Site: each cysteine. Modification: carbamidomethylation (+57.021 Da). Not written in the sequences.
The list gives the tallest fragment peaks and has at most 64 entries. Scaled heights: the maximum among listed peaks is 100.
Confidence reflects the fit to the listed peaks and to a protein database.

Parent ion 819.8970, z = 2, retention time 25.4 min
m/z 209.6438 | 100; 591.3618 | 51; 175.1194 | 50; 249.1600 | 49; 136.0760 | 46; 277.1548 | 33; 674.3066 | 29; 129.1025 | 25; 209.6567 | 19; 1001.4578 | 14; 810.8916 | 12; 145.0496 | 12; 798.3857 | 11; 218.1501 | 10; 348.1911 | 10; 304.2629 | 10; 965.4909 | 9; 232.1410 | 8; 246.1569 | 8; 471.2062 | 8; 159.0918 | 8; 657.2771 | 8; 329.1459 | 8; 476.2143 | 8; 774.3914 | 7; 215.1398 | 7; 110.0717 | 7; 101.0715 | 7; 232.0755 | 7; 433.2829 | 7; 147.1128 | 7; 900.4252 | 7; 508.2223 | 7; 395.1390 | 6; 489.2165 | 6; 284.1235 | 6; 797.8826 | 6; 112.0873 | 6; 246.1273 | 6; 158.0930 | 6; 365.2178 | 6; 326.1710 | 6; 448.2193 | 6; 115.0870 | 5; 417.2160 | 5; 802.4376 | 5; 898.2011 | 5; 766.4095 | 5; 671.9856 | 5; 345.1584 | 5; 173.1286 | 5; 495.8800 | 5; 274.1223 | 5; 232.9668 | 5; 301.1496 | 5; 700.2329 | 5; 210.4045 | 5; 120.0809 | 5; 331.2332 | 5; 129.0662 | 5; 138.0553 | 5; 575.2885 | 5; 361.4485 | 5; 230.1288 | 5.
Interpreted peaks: [(175.1194, "y1"), (232.1410, "y2"), (674.3066, "y6"), (277.1548, "b2"), (348.1911, "b3"), (508.2223, "b4"), (965.4909, "b8"), (158.0930, "y1-NH3"), (657.2771, "y6-NH3"), (1001.4578, "y9-NH3"), (249.1600, "a2"), (810.8916, "prec-H2O^2"), (345.1584, "internal-ACI"), (395.1390, "internal-YAC"), (101.0715, "Imm-Q"), (112.0873, "Imm-R-NH3"), (136.0760, "Imm-Y")]
Top hit: LYACITSRPGQCGR
Reliability: 45%
Could also be: LYACLTSRPGQCGR - 45%

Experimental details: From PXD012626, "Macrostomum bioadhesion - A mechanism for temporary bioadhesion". The biological material was derived from Macrostomum lignano. Conditions of this sample: strain: DV1. Enzyme: trypsin. Mass spectrometer Q Exactive, fragmentation HCD.